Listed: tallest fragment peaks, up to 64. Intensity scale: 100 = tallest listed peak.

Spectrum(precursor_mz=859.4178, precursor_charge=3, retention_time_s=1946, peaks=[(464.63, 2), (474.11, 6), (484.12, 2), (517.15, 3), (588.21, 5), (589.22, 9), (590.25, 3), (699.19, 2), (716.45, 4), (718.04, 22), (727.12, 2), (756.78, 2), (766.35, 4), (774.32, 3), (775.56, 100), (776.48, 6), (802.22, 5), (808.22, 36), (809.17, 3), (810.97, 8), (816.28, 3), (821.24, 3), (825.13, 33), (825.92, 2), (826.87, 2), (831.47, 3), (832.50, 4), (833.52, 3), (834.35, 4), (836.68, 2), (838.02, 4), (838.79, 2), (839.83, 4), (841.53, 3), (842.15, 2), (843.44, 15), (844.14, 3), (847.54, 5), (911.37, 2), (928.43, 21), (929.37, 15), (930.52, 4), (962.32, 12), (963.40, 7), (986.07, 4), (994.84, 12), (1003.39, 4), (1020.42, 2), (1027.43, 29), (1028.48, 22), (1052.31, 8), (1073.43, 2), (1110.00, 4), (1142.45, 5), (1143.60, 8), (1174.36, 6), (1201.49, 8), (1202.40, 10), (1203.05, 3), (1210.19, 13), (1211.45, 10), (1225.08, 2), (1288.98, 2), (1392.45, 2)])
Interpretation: [+229.1629]-EDDEEDK[+229.1629]DDVPGPSTGGSLR (secure)
Elemental formula: C100[13C]8H172N26[15N]2O44
Theoretical neutral mass: 2575.2291 Da
Explained intensity: 66%
Cleavages seen: 9 of 19
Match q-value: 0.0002
Taxon: Homo sapiens
Precursor neutral mass: 2575.232 Da
Order taken from the database: E1-D2, E4-D6, K7-D8, P13-L19
Matched peaks: 464.63 is y10²⁺ | 474.11 is b2 | 589.22 is b3 | 718.04 is b8²⁺ | 774.32 is y8 | 775.56 is b9²⁺ | 808.22 is y14²⁺ | 825.13 is b10²⁺ | 831.47 is y9 | 911.37 is y10-NH3 | 928.43 is y10 | 929.37 is y10 M+1 | 962.32 is b6 | 963.40 is b6 M+1 | 994.84 is y17²⁺ | 1027.43 is y11 | 1028.48 is y11 M+1 | 1052.31 is y18²⁺ | 1142.45 is y12 | 1201.49 is b19²⁺

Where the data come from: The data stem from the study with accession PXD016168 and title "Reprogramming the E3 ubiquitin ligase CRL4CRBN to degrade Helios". The sample was obtained from Homo sapiens. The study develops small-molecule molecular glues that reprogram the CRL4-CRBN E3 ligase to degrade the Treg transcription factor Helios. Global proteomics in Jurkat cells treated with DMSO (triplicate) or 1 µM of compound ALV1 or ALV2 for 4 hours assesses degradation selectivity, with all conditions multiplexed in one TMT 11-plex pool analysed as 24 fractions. Experimental condition: run type: fraction series; strain: Jurkat; material: cells; health: T-cell acute lymphoblastic leukemia cell line; time: 4 hours; tmt channels: vehicle (DMSO) x3, ALV1 1 µM, ALV2 1 µM; fraction: 1. The sample was digested using trypsin. Data were collected with CID fragmentation on Orbitrap Fusion Lumos. Fragment masses are of low resolution, good to about 0.5 m/z.